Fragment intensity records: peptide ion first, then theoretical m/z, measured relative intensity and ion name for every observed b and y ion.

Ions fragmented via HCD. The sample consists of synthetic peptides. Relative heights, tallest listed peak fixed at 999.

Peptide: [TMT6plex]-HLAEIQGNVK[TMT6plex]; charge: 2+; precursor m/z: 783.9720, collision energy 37
367.229   999 (b(1))
376.276   709 (y(1))
475.344   230 (y(2))
480.313   519 (b(2))
551.350   360 (b(3))
589.387   110 (y(3))
646.409   420 (y(4))
680.393   659 (b(4))
774.467   330 (y(5))
793.477   250 (b(5))
887.551   280 (y(6))
921.536   210 (b(6))
978.557   60 (b(7))
1016.594   240 (y(7))
1087.631   390 (y(8))
1092.600   200 (b(8))
1191.668   120 (b(9))
1200.715   270 (y(9))

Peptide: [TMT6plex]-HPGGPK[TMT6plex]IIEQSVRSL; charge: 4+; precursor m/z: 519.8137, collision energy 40
110.071   30 (imm. H)
132.102   10 (y(1))
184.118   30 (b(1)^2)
219.134   20 (y(2))
232.645   20 (b(2)^2)
261.155   150 (b(3)^2)
289.666   190 (b(4)^2)
344.883   699 (b(6)^3)
367.229   999 (b(1))
375.235   60 (y(3))
382.578   120 (b(7)^3)
464.282   20 (b(2))
474.303   60 (y(4))
516.821   210 (b(6)^2)
521.303   40 (b(3))
561.336   210 (y(5))
573.363   90 (b(7)^2)
578.325   150 (b(4))
629.905   20 (b(8)^2)
689.394   220 (y(6))
694.427   30 (b(9)^2)
701.435   30 (y(10)^2)
749.961   40 (y(11)^2)
778.472   30 (y(12)^2)
806.983   50 (y(13)^2)
818.437   310 (y(7))
931.521   120 (y(8))
1044.605   20 (y(9))

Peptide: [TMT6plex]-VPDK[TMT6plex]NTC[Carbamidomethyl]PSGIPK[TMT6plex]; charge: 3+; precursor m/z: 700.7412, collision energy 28
329.239   856 (b(1))
376.276   48 (y(1))
414.263   48 (y(6)^2)
473.328   999 (y(2))
506.813   95 (b(5)^2)
541.318   285 (b(3))
557.337   143 (b(6)^2)
637.352   761 (b(7)^2)
643.434   95 (y(4))
729.395   95 (b(9)^2)
730.466   48 (y(5))
757.906   190 (b(10)^2)
780.453   428 (y(10)^2)
814.448   428 (b(11)^2)
827.519   380 (y(6))
886.492   856 (y(12)^2)

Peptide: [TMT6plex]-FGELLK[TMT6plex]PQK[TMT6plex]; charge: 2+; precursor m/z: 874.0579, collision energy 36
376.276   240 (y(1))
377.239   130 (b(1))
434.260   50 (b(2))
479.826   70 (y(4)^2)
504.334   40 (y(2))
536.368   30 (y(5)^2)
563.303   290 (b(3))
573.868   150 (b(6)^2)
592.910   70 (y(6)^2)
601.387   999 (y(3))
657.431   20 (y(7)^2)
676.387   240 (b(4))
685.942   80 (y(8)^2)
686.424   80 (b(8)^2)
789.471   250 (b(5))
958.645   230 (y(4))
1071.729   110 (y(5))
1146.729   569 (b(6))
1184.813   110 (y(6))
1243.781   10 (b(7))
1313.856   20 (y(7))
1370.877   120 (y(8))
1371.840   80 (b(8))

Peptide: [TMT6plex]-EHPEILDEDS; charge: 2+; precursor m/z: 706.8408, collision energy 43
106.050   41 (y(1))
221.077   51 (y(2))
359.213   422 (b(1))
418.229   113 (b(5)^2)
496.272   999 (b(2))
532.285   31 (b(7)^2)
593.324   21 (b(3))
722.367   196 (b(4))
835.451   31 (b(5))

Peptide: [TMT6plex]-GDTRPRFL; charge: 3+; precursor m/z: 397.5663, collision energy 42
132.102   50 (y(1))
266.666   20 (y(4)^2)
279.170   30 (y(2))
287.192   200 (b(1))
330.187   80 (b(4)^2)
344.716   20 (y(5)^2)
395.240   130 (y(6)^2)
402.219   999 (b(2))
435.271   40 (y(3))
503.266   40 (b(3))
532.324   310 (y(4))
659.367   20 (b(4))

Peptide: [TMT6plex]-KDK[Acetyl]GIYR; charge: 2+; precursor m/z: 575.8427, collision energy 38
175.119   440 (y(1))
338.182   60 (y(2))
350.713   100 (b(4)^2)
407.255   40 (b(5)^2)
473.292   799 (b(2))
488.787   20 (b(6)^2)
508.288   40 (y(4))
643.398   100 (b(3))
678.393   999 (y(5))
700.419   350 (b(4))
793.420   20 (y(6))
813.503   240 (b(5))
976.567   160 (b(6))

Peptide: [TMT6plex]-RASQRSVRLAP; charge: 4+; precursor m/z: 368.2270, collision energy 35
116.071   999 (y(1))
187.108   137 (y(2))
193.639   96 (b(1)^2)
272.674   27 (b(3)^2)
276.838   150 (b(5)^3)
300.192   96 (y(3))
305.849   68 (b(6)^3)
321.700   41 (y(6)^2)
336.703   82 (b(4)^2)
338.533   27 (y(9)^3)
338.872   96 (b(7)^3)
390.905   137 (b(8)^3)
399.751   27 (y(7)^2)
456.293   68 (y(4))
458.270   82 (b(6)^2)
507.296   150 (y(9)^2)
507.804   205 (b(7)^2)
542.815   96 (y(10)^2)
642.393   110 (y(6))

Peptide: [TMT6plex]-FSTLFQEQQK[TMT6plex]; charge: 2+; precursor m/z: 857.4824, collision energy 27
376.276   969 (y(1))
377.239   999 (b(1))
464.271   480 (b(2))
504.334   470 (y(2))
565.318   579 (b(3))
632.393   709 (y(3))
678.402   769 (b(4))
761.435   450 (y(4))
825.471   679 (b(5))
889.494   490 (y(5))
953.529   280 (b(6))
1036.562   490 (y(6))
1082.572   300 (b(7))
1149.646   150 (y(7))
1210.631   130 (b(8))
1250.694   100 (y(8))
1337.726   270 (y(9))

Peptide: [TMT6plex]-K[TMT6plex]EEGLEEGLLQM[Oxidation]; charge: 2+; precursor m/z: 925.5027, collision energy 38
166.053   110 (y(1))
294.112   90 (y(2))
407.196   30 (y(3))
572.834   260 (b(6)^2)
587.428   90 (b(1))
637.356   300 (b(7)^2)
665.866   999 (b(8)^2)
716.471   60 (b(2))
722.408   240 (b(9)^2)
778.950   50 (b(10)^2)
842.980   10 (b(11)^2)
845.513   50 (b(3))
902.535   40 (b(4))
1015.619   40 (b(5))
1144.661   60 (b(6))
1273.704   50 (b(7))
1330.725   100 (b(8))
1443.810   40 (b(9))